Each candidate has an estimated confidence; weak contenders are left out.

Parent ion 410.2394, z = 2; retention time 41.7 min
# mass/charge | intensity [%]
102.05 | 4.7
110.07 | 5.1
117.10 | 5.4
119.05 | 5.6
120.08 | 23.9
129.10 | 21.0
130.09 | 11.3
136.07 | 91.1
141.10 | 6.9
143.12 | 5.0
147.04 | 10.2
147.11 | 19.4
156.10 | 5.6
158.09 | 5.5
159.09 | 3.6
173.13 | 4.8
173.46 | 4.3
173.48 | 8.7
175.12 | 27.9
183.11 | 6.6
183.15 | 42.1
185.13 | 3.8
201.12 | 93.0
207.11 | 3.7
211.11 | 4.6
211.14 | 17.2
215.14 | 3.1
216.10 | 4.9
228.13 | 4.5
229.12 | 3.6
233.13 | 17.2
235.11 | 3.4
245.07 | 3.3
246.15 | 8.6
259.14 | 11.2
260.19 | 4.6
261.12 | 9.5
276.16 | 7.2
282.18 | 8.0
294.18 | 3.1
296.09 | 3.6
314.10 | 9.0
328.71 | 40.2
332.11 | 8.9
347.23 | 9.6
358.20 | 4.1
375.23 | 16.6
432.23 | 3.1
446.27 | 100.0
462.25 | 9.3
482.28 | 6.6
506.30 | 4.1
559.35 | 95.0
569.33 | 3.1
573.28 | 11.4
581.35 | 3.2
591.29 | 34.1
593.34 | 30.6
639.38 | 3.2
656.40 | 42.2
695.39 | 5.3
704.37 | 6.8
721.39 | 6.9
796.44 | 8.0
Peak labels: y1 +R (175.12), y2 +T (276.16), y3 +V (375.23), y4 +A (446.27), y5 +L (559.35), y6 +P (656.40), y6++ (328.71), b2 +YP (261.12), y1-NH3 (158.09), y2-NH3 (259.14), y3-NH3 (358.20), y6-NH3 (639.38), a2 (233.13), VT-CO internal (173.13), VT-H2O internal (183.11), PL-CO internal (183.15), LA internal (185.13), VT internal (201.12), PL internal (211.14), PLA internal (282.18), immonium Y (136.07)
Putative IDs:
  YPLAVTR | 99%
Modified residues: none | Monoisotopic mass: 818.4650 Da | Mass error: -1.0 ppm | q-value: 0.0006 | Observed mass: 818.464 Da | Stretches of unproven order: none
Probably co-isolated: YGVITNVHVAR, charge 3, m/z 410.23; its peaks: y2 (246.15), y4 (482.28), y5 (581.35), y6 (695.39), y7 (796.44)

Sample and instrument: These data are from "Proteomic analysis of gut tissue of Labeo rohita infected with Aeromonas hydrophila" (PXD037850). The sample was prepared from Labeo rohita. Experimental condition: material: intestine tissue; treatment: vehicle (PBS injection); time: 48 hours post infection. The digesting enzyme was trypsin. Fragmentation was carried out by HCD, with Orbitrap Fusion as the instrument.